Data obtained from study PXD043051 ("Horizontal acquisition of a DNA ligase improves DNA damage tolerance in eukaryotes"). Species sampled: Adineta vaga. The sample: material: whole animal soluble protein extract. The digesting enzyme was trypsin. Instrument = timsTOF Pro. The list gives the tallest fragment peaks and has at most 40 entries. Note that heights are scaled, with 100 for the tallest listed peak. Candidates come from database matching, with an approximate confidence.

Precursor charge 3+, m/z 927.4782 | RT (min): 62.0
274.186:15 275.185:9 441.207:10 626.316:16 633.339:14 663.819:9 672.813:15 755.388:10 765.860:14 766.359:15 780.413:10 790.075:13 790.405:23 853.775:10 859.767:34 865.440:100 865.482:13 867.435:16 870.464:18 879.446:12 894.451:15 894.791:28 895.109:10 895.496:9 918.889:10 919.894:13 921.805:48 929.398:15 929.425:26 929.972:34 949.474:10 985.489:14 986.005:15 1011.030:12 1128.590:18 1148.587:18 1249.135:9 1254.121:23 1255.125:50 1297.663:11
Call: VSPENVK[Carbamidomethyl]NVIIWGNHSSTQFPDVR
Estimated confidence: 0.40
Assignments: y2 at 274.19, y5 at 633.34, y8 at 949.47, y12++ at 672.81, y13++ at 765.86, y21++ at 1249.14, y22++ at 1297.66, y22+++ at 865.44, y23+++ at 894.45, b6 at 626.32, b22++ at 1254.12, y12-H2O++ at 663.82, parent-NH3+++ at 921.81, y13++ iso1 at 766.36, y23+++ iso1 at 894.79